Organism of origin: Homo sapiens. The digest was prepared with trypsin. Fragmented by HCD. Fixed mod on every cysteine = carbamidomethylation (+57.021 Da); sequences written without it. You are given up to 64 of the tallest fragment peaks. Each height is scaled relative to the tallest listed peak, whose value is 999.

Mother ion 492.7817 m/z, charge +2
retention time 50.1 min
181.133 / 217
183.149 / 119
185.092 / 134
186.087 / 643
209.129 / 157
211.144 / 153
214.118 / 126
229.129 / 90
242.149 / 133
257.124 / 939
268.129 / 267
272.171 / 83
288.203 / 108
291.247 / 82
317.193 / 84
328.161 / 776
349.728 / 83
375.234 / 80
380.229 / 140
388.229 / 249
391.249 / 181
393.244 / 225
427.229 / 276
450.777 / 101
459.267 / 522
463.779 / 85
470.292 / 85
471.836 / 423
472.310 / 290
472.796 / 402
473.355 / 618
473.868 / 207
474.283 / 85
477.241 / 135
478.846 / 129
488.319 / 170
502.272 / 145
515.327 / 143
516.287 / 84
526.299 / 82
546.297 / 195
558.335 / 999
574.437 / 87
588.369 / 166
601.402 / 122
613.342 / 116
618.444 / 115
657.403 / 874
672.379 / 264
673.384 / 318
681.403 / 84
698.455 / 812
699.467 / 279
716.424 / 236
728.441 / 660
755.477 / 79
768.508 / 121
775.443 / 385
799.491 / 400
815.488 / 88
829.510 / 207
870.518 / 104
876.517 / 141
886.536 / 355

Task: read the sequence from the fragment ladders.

In neutral form, the 2+ precursor at m/z 492.7817 has a mass of 983.549 Da.

y ladder, read from the C-terminal end, beginning with water plus a proton (19.018):
y 317.193: +298.175 = a gap that this step does not resolve
y 388.229: +71.036 = A
y 459.267: +71.038 = A
y 558.335: +99.068 = V
y 657.403: +99.068 = V
y 728.441: +71.038 = A
y 870.518: +142.077 = possibly A + A
Last y ion to MH+: 114.04 = possibly N, or G + G

b series, reading in from the N-terminus, initial value a proton (1.007):
b2 186.087: +185.080 = maybe A + N, or G + Q; order not shown
b3 257.124: +71.037 = A
b4 328.161: +71.037 = A
b5 427.229: +99.068 = V
b6 526.299: +99.070 = V

The complement of y 870.518 lies 71.04 from b 186.087: A

Reading, N- to C-terminus: [114.04 Da]AAAVVAA[298.175 Da] (unresolved stretches are given as masses).

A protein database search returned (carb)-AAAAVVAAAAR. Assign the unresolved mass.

114.04: (carb)-A, 114.043 by calculation
298.175: AAR, 298.175 by calculation
The peptide's calculated mass is 983.551 Da.

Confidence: almost certain, 99%
Annotation: y3 at 317.193, y4 at 388.229, y5 at 459.267, y6 at 558.335, y7 at 657.403, y8 at 728.441, y10 at 870.518, b2 at 186.087, b3 at 257.124, b4 at 328.161, b5 at 427.229, b6 at 526.299, a3 at 229.129, internal AAA at 214.118, internal AAV at 242.149